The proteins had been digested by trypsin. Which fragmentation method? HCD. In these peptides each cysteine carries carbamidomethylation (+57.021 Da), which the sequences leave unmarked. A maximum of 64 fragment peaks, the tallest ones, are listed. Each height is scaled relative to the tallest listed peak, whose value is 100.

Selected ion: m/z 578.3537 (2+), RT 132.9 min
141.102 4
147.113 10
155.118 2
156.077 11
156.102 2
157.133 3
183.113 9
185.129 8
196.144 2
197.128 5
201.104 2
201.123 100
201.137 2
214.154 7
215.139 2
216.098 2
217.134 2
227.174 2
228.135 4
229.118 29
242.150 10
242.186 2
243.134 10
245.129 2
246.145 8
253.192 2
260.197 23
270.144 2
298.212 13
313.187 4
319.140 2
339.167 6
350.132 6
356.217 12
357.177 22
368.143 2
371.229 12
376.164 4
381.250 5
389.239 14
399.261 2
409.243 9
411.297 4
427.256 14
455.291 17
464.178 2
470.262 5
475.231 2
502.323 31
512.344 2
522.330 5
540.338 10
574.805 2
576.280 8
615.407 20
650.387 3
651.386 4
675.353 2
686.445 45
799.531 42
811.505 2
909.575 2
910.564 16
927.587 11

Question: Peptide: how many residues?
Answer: 10 residues.

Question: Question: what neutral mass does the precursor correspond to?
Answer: The calculation (m/z − 1.00728) × 2 returns 1154.693 Da.

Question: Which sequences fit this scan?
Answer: DLQLAILELK, probability 99%

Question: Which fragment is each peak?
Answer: 147.113 -> y_1 | 260.197 -> y_2 | 389.239 -> y_3 | 502.323 -> y_4 | 615.407 -> y_5 | 686.445 -> y_6 | 799.531 -> y_7 | 927.587 -> y_8 | 229.118 -> b_2 | 357.177 -> b_3 | 470.262 -> b_4 | 242.186 -> y_2-H2O | 371.229 -> y_3-H2O | 909.575 -> y_8-H2O | 910.564 -> y_8-NH3 | 455.291 -> y_8-H2O²⁺ | 339.167 -> b_3-H2O | 201.123 -> a_2 | 157.133 -> internal LA-CO | 185.129 -> internal LA | 214.154 -> internal LQ-CO | 215.139 -> internal LE-CO | 227.174 -> internal IL | 242.150 -> internal LQ | 243.134 -> internal LE | 298.212 -> internal LAI | 313.187 -> internal QLA | 356.217 -> internal ILE | 411.297 -> internal LAIL | 427.256 -> internal AILE